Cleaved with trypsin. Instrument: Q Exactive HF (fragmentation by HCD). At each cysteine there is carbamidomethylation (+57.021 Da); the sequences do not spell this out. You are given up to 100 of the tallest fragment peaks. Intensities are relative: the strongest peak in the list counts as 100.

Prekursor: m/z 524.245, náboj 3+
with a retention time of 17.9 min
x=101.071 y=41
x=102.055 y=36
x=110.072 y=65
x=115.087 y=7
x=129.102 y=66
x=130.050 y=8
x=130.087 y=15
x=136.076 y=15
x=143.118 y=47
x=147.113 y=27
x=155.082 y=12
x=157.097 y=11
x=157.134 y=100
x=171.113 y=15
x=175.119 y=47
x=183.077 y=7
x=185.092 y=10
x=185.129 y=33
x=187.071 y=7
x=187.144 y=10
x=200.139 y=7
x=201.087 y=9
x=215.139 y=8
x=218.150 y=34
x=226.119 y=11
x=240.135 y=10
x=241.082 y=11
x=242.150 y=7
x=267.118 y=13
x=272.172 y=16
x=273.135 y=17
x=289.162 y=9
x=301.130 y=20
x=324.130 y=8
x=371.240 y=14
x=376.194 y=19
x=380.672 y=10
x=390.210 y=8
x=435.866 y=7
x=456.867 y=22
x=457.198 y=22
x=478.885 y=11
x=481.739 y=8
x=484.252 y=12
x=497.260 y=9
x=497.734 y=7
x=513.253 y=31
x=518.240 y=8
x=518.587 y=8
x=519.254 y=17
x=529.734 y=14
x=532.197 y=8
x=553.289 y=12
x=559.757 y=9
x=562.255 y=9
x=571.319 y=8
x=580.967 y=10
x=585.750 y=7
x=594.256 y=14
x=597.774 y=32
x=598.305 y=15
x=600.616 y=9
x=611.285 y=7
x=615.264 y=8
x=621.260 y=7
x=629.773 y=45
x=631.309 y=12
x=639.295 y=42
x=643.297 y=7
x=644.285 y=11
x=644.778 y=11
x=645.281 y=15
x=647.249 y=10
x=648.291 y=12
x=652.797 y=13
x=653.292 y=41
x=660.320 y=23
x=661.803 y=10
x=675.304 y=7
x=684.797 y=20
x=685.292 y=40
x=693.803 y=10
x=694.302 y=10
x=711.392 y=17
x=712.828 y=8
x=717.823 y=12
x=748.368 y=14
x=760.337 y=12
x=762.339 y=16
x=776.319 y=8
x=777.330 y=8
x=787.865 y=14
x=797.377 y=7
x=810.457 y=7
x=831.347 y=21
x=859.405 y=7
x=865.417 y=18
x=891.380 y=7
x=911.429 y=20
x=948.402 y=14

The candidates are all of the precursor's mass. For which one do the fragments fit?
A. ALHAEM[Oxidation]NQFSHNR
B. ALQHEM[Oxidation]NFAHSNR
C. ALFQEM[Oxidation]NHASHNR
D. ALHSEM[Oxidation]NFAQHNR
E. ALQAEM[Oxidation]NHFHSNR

E fits best. Compare the matched b and y ions: 7 for A, 8 for B, 6 for C, 5 for D and 11 for E.

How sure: very strong
Identified fragments:
101.071 → immonium Q
102.055 → immonium E
110.072 → immonium H
157.134 → a2
175.119 → y1
185.129 → b2
289.162 → y2
376.194 → y3
513.253 → y4
518.240 → precursor-H2O³⁺
562.255 → y9-CH4SO²⁺
594.256 → y9²⁺
597.774 → y10-CH4SO²⁺
621.260 → y10-NH3²⁺
629.773 → y10²⁺
643.297 → y5-NH3
660.320 → y5
661.803 → y11-CH4SO²⁺
684.797 → y11-H2O²⁺
685.292 → y11-NH3²⁺
693.803 → y11²⁺
694.302 → y11²⁺ 13C
797.377 → y6
911.429 → y7